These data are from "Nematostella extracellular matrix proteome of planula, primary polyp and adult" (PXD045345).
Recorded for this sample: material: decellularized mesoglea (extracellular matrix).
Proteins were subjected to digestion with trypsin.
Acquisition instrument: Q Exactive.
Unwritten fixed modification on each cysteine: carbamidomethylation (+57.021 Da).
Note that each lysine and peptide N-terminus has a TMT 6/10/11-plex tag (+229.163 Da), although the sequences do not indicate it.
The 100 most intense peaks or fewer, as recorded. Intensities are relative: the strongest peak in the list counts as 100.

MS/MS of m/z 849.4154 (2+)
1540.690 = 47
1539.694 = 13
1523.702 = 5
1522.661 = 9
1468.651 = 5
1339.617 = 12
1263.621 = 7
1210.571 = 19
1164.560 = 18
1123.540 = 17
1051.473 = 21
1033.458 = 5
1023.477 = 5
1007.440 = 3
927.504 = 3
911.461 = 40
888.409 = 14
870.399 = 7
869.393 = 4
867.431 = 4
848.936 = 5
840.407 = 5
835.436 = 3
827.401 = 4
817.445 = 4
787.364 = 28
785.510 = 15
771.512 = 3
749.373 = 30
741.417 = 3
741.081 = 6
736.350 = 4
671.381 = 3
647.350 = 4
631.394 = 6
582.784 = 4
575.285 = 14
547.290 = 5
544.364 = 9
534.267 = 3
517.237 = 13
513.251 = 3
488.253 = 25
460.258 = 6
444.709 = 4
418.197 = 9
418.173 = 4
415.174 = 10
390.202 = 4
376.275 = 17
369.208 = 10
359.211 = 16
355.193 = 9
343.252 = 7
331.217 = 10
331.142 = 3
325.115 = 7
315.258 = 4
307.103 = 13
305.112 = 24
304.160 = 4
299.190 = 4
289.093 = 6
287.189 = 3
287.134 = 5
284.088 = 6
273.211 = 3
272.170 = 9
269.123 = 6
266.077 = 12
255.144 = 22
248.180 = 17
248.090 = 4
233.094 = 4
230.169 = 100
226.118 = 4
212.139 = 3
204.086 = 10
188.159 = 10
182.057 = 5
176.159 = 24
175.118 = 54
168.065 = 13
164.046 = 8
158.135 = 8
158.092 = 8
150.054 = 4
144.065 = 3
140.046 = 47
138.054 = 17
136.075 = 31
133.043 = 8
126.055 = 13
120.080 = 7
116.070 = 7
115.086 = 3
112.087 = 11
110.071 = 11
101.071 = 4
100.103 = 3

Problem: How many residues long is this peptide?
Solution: The peptide is 12 residues long.

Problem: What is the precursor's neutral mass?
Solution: Using (m/z − 1.00728) × 2, the mass is 1696.816 Da.

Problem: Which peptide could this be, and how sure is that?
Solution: EESPDTYIVMER, near certain, 99%

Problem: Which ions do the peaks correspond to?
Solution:
230.169  whole tag
175.118  y1
911.461  y7
136.075  immonium Y
787.364  b5
488.253  b2
1051.473  b7
1210.571  y10
1164.560  b8
1123.540  y9
359.211  b1
888.409  b6
575.285  b3
517.237  y4-NH3
1339.617  y11
112.087  immonium R-NH3
331.217  a1
158.092  y1-NH3
1263.621  b9
870.399  b6-H2O
460.258  a2
1023.477  a7
840.407  precursor-H2O++
287.134  y2-NH3
1033.458  b7-H2O
547.290  a3
1523.702  b11
418.173  y3-NH3
647.350  y5
304.160  y2
534.267  y4

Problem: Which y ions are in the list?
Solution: y1, y2, y4, y5, y7, y9, y10 and y11.

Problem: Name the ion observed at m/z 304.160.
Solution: The peak at m/z 304.160 is y2: the last 2 residues (ER), charge 1+.